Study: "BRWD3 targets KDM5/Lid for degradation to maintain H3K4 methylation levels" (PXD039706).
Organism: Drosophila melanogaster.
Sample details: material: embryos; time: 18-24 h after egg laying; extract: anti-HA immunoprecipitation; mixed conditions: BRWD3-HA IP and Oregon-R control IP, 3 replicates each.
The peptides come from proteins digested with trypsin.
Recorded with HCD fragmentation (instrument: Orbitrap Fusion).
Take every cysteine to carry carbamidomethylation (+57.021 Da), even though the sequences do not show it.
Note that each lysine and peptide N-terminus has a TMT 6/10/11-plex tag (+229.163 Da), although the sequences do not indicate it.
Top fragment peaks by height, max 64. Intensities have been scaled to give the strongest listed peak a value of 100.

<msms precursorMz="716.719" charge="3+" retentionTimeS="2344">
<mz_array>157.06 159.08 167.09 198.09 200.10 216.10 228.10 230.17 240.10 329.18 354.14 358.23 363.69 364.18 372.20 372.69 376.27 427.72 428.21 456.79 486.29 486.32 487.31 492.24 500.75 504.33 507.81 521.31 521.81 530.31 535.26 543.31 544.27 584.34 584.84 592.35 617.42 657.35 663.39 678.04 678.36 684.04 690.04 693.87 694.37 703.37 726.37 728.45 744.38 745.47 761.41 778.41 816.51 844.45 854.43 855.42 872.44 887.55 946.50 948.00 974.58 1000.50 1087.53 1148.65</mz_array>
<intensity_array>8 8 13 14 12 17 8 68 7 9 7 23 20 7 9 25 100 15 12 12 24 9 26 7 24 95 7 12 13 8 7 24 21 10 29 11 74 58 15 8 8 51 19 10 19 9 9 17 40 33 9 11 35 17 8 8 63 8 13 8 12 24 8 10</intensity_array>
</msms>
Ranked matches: {"QQGNSQQSSSAAQLQK": "99%"}
Modifications: only the fixed ones
Calculated monoisotopic mass: 2147.1337 Da
Matched intensity: 65%
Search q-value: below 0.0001
Measured neutral mass: 2147.135 Da
Order taken from the database: none
Assignments: 376.27 = y1, 504.33 = y2, 617.42 = y3, 745.47 = y4, 816.51 = y5, 887.55 = y6, 974.58 = y7, 1148.65 = y9, 358.23 = b1, 486.29 = b2, 543.31 = b3, 657.35 = b4, 744.38 = b5, 872.44 = b6, 1000.50 = b7, 1087.53 = b8, 486.32 = y2-18, 487.31 = y2-17, 728.45 = y4-17, 694.37 = y11-17^2, 726.37 = b5-18, 854.43 = b6-18, 855.42 = b6-17, 844.45 = a6, 159.08 = int SA, 198.09 = int SQ-18, 200.10 = int AQ, 216.10 = int SQ, 230.17 = intact tag